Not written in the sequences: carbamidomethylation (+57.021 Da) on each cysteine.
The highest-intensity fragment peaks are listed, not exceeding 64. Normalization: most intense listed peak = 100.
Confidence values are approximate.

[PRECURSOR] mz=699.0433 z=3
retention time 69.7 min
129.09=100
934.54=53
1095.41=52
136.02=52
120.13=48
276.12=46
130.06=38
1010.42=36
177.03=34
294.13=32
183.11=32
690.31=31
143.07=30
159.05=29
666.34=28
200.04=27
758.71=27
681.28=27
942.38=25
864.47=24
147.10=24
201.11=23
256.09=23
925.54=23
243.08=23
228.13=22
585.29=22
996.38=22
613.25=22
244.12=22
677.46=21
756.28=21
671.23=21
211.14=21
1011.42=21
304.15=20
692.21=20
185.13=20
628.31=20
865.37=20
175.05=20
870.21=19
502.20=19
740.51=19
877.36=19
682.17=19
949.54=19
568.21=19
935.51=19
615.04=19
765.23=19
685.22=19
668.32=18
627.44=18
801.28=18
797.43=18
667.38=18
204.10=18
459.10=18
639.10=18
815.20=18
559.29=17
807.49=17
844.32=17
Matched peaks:
129.09 → y1-H2O
934.54 → y15^2
136.02 → imm(Y)
120.13 → imm(F)
276.12 → y2-H2O
294.13 → y2
159.05 → imm(W)
200.04 → a2
942.38 → y7
147.10 → y1
228.13 → b2
756.28 → y6
211.14 → b2-NH3
870.21 → y14^2
685.22 → y5
668.32 → b6-H2O or y5-NH3
815.20 → b7
559.29 → a5
844.32 → b14^2
Leading candidate: VKEETVEPIKWALYDFK
Confidence in the match: firm
Molecular formula: C100H151N21O28 | From protein: Neurexin-4 (A0A913WRN9)

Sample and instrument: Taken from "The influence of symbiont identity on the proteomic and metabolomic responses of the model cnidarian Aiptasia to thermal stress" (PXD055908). The sample under study is from Exaiptasia diaphana. Sample details: material: host tissue fraction (symbionts removed). Digestion was done with trypsin. Fragmentation: HCD; instrument: Orbitrap Fusion Lumos. MS2 resolution: low (0.5 m/z tolerance).